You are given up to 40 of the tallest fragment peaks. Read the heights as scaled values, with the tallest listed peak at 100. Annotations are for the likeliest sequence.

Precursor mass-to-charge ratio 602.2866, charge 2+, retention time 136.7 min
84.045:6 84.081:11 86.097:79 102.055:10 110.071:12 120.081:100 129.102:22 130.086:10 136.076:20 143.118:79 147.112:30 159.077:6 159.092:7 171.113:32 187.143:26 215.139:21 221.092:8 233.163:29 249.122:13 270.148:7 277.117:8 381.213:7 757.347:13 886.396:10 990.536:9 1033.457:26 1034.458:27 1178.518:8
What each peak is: y1 (147.112), y3 (381.213), y6 (757.347), y7 (886.396), y8 (1033.457), b2 (171.113), y1-H2O (129.102), y1-NH3 (130.086), a2 (143.118), internal FE-CO (249.122), internal FE (277.117), imm(E-H2O) (84.045), imm(K-NH3) (84.081), imm(E) (102.055), imm(F) (120.081), y8 iso1 (1034.458)
Potential peptides:
- AVFENFDSFK - near certain, 99%
Modified residues: none | Precursor mass error: -1.8 ppm | Intensity explained: 64% | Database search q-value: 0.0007 | Order not fixed by the main ion series: A1-V2, N5-D7, S8-F9

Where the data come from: Enzymatic digestion was performed using trypsin. Mass spectrometer used: Q Exactive.